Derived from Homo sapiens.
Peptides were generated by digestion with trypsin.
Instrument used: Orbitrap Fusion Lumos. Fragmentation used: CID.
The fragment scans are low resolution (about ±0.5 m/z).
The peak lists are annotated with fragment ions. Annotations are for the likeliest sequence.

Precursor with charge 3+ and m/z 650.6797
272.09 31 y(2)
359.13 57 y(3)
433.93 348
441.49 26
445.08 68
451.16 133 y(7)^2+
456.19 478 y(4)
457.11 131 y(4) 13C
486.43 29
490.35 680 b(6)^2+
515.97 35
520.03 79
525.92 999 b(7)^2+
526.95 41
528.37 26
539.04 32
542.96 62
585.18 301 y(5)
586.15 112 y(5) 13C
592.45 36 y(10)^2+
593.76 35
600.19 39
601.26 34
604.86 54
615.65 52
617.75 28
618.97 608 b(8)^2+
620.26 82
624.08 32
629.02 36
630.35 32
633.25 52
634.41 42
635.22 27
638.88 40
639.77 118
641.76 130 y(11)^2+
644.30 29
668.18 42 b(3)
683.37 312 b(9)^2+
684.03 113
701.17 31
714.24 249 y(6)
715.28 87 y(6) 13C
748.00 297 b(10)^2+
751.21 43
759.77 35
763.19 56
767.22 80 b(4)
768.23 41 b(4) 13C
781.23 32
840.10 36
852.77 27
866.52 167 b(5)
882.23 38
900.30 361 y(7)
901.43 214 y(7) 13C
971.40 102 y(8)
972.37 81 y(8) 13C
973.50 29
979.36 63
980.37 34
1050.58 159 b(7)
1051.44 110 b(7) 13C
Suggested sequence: [TMTpro]-EAYVVLAWEEPSPR, almost certain, 99%
Elemental formula: C84[13C]7H137N19[15N]2O26
Precursor error: -2.4 ppm
Explained intensity: 75%
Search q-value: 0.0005
From protein: Myomesin-3 (MYOM3, Q5VTT5)
Species: Homo sapiens
Measured neutral mass: 1949.017 Da
Order taken from the database: E1-Y3, P13-R14